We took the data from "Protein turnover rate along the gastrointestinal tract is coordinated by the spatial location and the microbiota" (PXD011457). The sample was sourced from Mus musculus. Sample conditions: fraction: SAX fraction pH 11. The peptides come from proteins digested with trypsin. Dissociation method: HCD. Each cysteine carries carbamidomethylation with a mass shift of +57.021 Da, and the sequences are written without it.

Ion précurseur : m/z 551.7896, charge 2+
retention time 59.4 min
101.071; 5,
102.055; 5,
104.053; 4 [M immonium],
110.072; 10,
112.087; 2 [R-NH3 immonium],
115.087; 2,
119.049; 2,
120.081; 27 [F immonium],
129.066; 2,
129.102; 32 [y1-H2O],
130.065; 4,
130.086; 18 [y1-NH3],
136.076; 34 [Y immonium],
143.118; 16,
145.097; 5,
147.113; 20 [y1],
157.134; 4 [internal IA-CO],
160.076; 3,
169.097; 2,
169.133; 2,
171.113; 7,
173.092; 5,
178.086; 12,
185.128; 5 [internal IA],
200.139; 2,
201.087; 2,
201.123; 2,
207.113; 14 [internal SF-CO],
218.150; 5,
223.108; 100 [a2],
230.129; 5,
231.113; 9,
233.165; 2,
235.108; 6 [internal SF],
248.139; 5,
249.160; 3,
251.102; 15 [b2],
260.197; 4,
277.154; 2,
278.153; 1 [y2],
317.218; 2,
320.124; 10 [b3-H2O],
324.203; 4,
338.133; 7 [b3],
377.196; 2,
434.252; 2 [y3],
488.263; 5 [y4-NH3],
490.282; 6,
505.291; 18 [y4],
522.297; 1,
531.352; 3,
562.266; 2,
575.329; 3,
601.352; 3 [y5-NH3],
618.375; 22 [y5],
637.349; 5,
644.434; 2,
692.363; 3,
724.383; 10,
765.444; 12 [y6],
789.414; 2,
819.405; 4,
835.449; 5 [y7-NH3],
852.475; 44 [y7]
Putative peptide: SYSFIARMK
P(correct): 99%
Close rivals: -
Molecular formula: C50H79N13O13S | Calculated mass: 1101.5641 Da | Precursor error: +0.5 ppm | Backbone bonds with an ion: 7 of 8 | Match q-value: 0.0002 | Stretches of unproven order: S1-Y2